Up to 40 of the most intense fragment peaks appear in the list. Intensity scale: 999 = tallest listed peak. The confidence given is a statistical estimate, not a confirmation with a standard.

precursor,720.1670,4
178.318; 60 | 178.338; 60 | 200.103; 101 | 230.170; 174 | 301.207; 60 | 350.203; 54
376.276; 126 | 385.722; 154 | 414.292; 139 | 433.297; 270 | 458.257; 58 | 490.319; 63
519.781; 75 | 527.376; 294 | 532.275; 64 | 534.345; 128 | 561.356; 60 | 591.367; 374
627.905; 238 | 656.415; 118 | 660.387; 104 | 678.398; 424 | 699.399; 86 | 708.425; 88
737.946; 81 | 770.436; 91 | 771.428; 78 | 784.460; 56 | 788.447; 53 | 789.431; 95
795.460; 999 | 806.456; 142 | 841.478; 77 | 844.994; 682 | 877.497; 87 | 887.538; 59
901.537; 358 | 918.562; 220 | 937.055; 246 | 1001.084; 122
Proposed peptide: [+229.1629]-AILPC[+57.0215]IK[+229.1629]GYDVIAQAQSGTGK[+229.1629]
Estimated confidence: more likely than not
Other contenders: [+229.1629]-AIIPC[+57.0215]IK[+229.1629]GYDVIAQAQSGTGK[+229.1629] (less likely)
Observed mass: 2876.639 Da
Assigned peaks, taking the likeliest candidate: 376.276 y1, 433.297 y2, 534.345 y3, 591.367 y4, 678.398 y5, 806.456 y6, 877.497 y7, 301.207 b1, 414.292 b2, 527.376 b3, 784.460 b5, 627.905 b7^2, 656.415 b8^2, 737.946 b9^2, 795.460 b10^2, 844.994 b11^2, 901.537 b12^2, 937.055 b13^2, 1001.084 b14^2, 660.387 y5-18, 788.447 y6-18, 789.431 y6-17, 200.103 AQ internal, 230.170 whole tag

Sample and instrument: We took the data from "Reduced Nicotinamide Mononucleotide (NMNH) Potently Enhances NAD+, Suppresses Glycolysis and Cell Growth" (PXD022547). The sample under study is from Homo sapiens. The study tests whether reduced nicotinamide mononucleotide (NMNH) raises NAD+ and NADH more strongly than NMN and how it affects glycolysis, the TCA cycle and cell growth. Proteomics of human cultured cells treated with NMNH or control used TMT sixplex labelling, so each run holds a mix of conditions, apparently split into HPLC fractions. Experimental condition: material: cultured cells. Protease: trypsin. Peptides were fragmented with HCD and the spectra were recorded on Orbitrap Fusion Lumos.